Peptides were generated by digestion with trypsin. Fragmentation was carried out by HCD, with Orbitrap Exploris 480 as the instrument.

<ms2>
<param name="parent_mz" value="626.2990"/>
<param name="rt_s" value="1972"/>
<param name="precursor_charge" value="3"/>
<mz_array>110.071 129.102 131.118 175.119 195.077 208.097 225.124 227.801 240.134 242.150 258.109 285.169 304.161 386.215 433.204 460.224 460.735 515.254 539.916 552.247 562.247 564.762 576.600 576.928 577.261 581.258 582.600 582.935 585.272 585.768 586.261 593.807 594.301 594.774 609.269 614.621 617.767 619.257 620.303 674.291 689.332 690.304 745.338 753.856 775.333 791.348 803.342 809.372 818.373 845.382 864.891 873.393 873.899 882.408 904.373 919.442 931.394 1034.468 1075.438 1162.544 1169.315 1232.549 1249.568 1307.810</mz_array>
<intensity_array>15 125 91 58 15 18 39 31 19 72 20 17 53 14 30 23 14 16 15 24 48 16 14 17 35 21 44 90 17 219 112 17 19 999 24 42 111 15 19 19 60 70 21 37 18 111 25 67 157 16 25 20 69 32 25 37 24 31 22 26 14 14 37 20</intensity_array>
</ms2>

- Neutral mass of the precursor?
  In daltons, 1875.875, from (m/z − 1.00728) × 3.

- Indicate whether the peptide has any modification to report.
  Negative.

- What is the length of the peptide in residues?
  Length: 15 residues.

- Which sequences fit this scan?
  LQEEKSQDKTQEEER
Est. probability: 99%
Alternatives: none

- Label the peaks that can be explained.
  y1: 175.12
y3-18(2+): 208.10
b2-17: 225.12
b2: 242.15
y2: 304.16
y3: 433.20
y7(2+): 460.22
y4: 562.25
b10(2+): 594.30
precursor-18(3+): 620.30
y11(2+): 689.33
y5: 690.30
y12-17(2+): 745.34
y12(2+): 753.86
y6: 791.35
y13-18(2+): 809.37
y13(2+): 818.37
y14-18(2+): 873.39
y14-17(2+): 873.90
y14(2+): 882.41
y7: 919.44
y8: 1034.47
y9: 1162.54
y10-17: 1232.55
y10: 1249.57

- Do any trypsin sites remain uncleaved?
  2, on the C-terminal side of K5 and K9.

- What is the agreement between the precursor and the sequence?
  The calculated m/z comes out at 626.3009, for an error of -3.1 ppm.

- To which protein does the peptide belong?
  Intersectin-2 (Itsn2, Q9Z0R6), residues 693 to 707 (not unique: other genes encoding it, 1).

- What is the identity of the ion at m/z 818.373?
  The ion y13(2+) gives the peak at m/z 818.373; it corresponds to the last 13 residues (EEKSQDKTQEEER), charge 2+.